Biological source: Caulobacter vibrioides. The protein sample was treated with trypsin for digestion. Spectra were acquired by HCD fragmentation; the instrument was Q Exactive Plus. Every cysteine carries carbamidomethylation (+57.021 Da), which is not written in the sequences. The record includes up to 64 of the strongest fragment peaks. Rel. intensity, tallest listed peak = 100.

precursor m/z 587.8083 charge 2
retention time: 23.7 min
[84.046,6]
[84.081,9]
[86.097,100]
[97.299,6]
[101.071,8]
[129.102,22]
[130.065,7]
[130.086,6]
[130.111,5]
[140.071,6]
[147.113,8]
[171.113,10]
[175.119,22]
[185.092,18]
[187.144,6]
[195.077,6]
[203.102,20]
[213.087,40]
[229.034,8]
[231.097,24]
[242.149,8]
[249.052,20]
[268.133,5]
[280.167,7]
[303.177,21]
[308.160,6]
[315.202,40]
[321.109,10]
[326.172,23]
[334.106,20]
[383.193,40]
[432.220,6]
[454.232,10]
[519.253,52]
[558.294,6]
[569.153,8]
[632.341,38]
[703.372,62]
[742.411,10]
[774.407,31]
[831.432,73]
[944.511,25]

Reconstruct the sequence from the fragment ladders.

The neutral mass of the precursor (m/z 587.8083, 2+) is 1173.602 Da.

y series, C-terminal end first, starting from the mass of water plus a proton (19.018):
y1 175.119: +156.101 = R
y2 303.177: +128.058 = Q
y3 432.220: +129.043 = E
y4 519.253: +87.033 = S
y5 632.341: +113.088 = L/I
y6 703.372: +71.031 = A
y7 774.407: +71.035 = A
y8 831.432: +57.025 = G
y9 944.511: +113.079 = L/I
Interval from the last y ion to the full peptide (MH+): 230.10 = a mass that would fit E + T, or M + V

Reading, N- to C-terminus: [gap 230.10]LGAALSEQR (unresolved stretches are given as masses). Any L could be I.

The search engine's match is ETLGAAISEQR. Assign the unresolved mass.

230.10 = ET (calculated 230.090)
Whole peptide: calculated 1173.599 Da, measured 1173.602.

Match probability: 0.99
Ion assignments:
84.046: Imm-E-18
86.097: Imm-L/I
101.071: Imm-Q
171.113: LG internal
175.119: y1
203.102: a2
213.087: b2-18
231.097: b2
242.149: LGA internal
303.177: y2
308.160: y5-17(2+)
326.172: b3-18
383.193: b4-18
432.220: y3
454.232: b5-18
519.253: y4
632.341: y5
703.372: y6
774.407: y7
831.432: y8
944.511: y9